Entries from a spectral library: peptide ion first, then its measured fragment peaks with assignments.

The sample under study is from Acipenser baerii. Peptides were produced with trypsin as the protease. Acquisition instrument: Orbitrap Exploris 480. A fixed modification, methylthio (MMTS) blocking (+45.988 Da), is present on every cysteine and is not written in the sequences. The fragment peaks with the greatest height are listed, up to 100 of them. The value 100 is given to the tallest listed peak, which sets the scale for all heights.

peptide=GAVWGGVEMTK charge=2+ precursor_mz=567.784
101.073 16
104.052 7 imm(M)
110.071 52
112.088 2
120.081 15
127.086 14
129.094 49
133.439 2
136.075 35
143.118 2
147.113 22 y1+
155.081 7
157.126 9
159.091 70 imm(W)
170.061 6
173.128 2
175.119 9
181.098 2
183.112 11
185.129 3
187.087 5
189.069 2
198.110 3
201.122 3
207.112 3
209.092 7
212.104 2
214.119 3 int. GGV
226.118 9
228.134 15 b3+
230.151 5 y2-H2O+
233.145 9
239.114 8
244.132 3
246.178 6
248.158 14 y2+
251.137 6
258.160 8
259.152 17
261.159 3
263.155 4
267.108 9
272.124 2
286.155 6
301.128 2 int. WGG
320.165 3
324.117 3
334.140 5
341.145 2
359.175 7
372.213 2
374.090 2
379.200 13 y3+
398.215 7
414.217 7 b4+
441.704 5
490.233 5 y4-H2O+
508.245 13 y4+
511.283 6
529.243 5
630.420 9
642.343 7
664.336 16 y6+
691.236 8
700.366 9
721.355 100 y7+
729.333 6
747.342 4
759.366 5
773.432 6
777.500 9
797.326 3
869.458 13
882.404 4
889.439 6 y8-H2O+
890.427 25
892.517 20
907.434 62 y8+
907.440 2
951.389 6
998.493 18
1006.503 5 y9+
1117.568 23
1135.551 25
Confidence in the match: very strong

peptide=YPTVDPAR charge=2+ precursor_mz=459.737
101.070 9
102.051 4
112.087 11 imm(R-NH3)
116.071 4
120.081 18
129.097 23
130.084 10
136.075 53 imm(Y)
141.102 3
143.118 52
147.103 26
149.042 2
158.085 3
171.113 21
173.128 11
175.119 27 y1+
177.075 3
179.093 3
181.097 4
183.114 3
185.104 8
190.058 4
197.103 2
199.105 19
201.124 5
205.071 10
207.087 14
210.008 2
217.113 10
219.135 16
219.150 3
225.070 9
227.035 52
233.127 13 a2+
235.082 6
242.151 6
244.168 4
246.156 3 y2+
261.124 9 b2+
278.123 4
280.167 7
296.135 4
298.180 4
326.181 9 y3-NH3+
343.204 100 y3+
365.147 7
371.645 5
390.652 3
394.158 5
402.247 8
407.673 4
413.204 11 int. PTVD
420.670 8
426.236 14
437.187 11
446.271 17
490.783 6
517.311 16
557.303 36 y5+
615.244 9
632.333 12
658.352 90 y6+
668.336 12
674.274 10
685.426 43
691.360 44
729.354 5
747.364 41
755.405 77 y7+
838.333 6
857.224 34
Confidence in the match: very strong

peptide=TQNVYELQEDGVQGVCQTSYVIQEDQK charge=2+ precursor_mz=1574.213
129.095 3
147.109 3
186.122 4
214.116 4
230.113 20 b2+
258.139 12
275.171 21 y2+
293.113 4 int. YE
344.156 23 b3+
373.133 3 int. QED
377.182 5 int. NVY
390.198 24 y3+
415.229 14 a4+
443.224 39 b4+
501.233 6 y4-H2O+
506.223 8 int. NVYE
519.240 39 y4+
534.256 3 int. YELQ
554.254 3
561.268 4
572.260 4
578.294 6 a5+
589.263 9 b5-NH3+
606.287 18 b5+
619.312 6
630.275 21 y5-NH3+
647.299 89 y5+
663.292 3
685.341 3
690.310 4
700.293 6
707.335 4 a6+
717.313 17 b6-H2O+
730.341 3
735.330 34 b6+
743.358 4 y6-NH3+
747.365 6
760.383 100 y6+
778.326 6
796.360 3
803.395 5
813.379 9
820.418 7 a7+
830.397 22 b7-H2O+
848.414 37 b7+
859.452 53 y7+
865.444 5
876.408 5
899.409 3
934.412 6
941.433 5
959.448 12 b8-NH3+
976.472 25 b8+
991.437 4
1005.476 3
1022.514 30 y8+
1062.466 4
1070.471 3
1087.494 9 b9-H2O+
1105.514 23 b9+
1109.545 47 y9+
1119.502 3
1125.503 3
1147.517 5
1202.524 5 b10-H2O+
1210.593 36 y10+
1218.565 3
1220.541 17 b10+
1259.546 7 b11-H2O+
1275.590 3
1277.561 14 b11+
1321.623 6 y11-NH3+
1331.606 3
1338.649 18 y11+
1341.569 4
1348.634 7 a12+
1358.613 13 b12-H2O+
1376.630 27 b12+
1393.650 3
1469.638 7 y12-H2O+
1487.650 77 y12+
1497.644 3
1504.689 13 b13+
1561.710 6 b14+
1586.715 10 y13+
1625.728 6 y14-H2O+
1643.737 58 y14+
1660.778 10 b15+
1754.768 15 y15-NH3+
1771.795 28 y15+
1870.863 3 y16+
1927.884 13 y17+
2042.902 7 y18+
2299.983 3
2413.097 4 y21+
2687.170 4 y23-H2O+
2705.206 9 y23+
3112.390 6
3129.406 17
3147.421 27 precursor+
Confidence in the match: very strong

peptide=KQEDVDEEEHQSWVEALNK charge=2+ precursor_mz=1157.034
129.102 6 y1-H2O+
143.095 1
226.119 2
257.161 2 b2+
261.156 7 y2+
374.240 3 y3+
386.203 2 b3+
445.278 7 y4+
501.232 4 b4+
574.318 7 y5+
781.406 11
946.509 7 y8+
1102.461 3 b9+
1239.505 5 b10+
1367.582 4 b11+
1739.745 4 b14+
1868.809 7 b15+
1939.836 14 b16+
2052.936 8 b17+
2166.953 14 b18+
2295.037 20
2313.077 100 precursor+
Confidence in the match: very strong